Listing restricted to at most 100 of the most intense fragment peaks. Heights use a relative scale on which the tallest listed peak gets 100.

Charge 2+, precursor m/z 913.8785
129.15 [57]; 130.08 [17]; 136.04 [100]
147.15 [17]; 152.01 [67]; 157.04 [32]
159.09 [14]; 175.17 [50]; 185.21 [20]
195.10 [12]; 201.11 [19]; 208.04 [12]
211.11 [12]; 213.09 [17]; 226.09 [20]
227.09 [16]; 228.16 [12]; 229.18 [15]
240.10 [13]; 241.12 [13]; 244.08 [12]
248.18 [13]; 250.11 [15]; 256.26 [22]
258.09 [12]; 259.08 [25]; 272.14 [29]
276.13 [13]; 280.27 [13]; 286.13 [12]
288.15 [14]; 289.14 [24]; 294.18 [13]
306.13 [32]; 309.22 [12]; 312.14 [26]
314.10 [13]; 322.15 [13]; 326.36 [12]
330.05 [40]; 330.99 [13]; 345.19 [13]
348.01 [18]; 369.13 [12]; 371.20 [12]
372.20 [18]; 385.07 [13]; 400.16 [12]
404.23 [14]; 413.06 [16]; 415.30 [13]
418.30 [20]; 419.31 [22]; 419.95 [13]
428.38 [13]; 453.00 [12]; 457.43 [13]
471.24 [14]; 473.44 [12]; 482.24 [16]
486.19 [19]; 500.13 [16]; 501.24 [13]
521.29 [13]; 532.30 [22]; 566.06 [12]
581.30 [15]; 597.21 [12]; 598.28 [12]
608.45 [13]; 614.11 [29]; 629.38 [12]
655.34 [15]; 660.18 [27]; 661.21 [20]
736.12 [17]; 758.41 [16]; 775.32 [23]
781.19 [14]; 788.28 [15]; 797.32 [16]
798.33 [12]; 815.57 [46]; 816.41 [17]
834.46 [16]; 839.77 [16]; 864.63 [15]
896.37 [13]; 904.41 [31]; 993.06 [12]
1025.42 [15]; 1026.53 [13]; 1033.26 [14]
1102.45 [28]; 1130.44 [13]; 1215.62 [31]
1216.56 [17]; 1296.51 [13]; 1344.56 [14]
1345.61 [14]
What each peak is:
175.17	y1 +R
289.14	y2 +N
418.30	y3 +E
532.30	y4 +N
660.18	y5 +Q
775.32	y6 +D
904.41	y7 +E
1033.26	y8 +E
157.04	b2 +VG
256.26	b3 +V
385.07	b4 +E
272.14	y2-NH3
1102.45	y9-H3PO4
1215.62	y10-H3PO4
1344.56	y11-H3PO4
815.57	y14-H3PO4^2
129.15	a2
486.19	a5
1216.56	y10-H3PO4+i
1345.61	y11-H3PO4+i
Candidate: VGVEELS(ph)EEDQNENR
Estimated confidence: 99%
Competing matches: none found
PTMs: phosphorylation on S7
Chemical formula: C69H112N21O35P
Monoisotopic mass: 1825.7367 Da
Protein: Sodium/hydrogen exchanger 7 (Slc9a7, Q8BLV3)
Species: Mus musculus

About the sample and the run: Source species: Mus musculus. Mass spectrometer: Orbitrap Fusion Lumos. Fragments were measured at unit resolution, so match them within 0.5 m/z.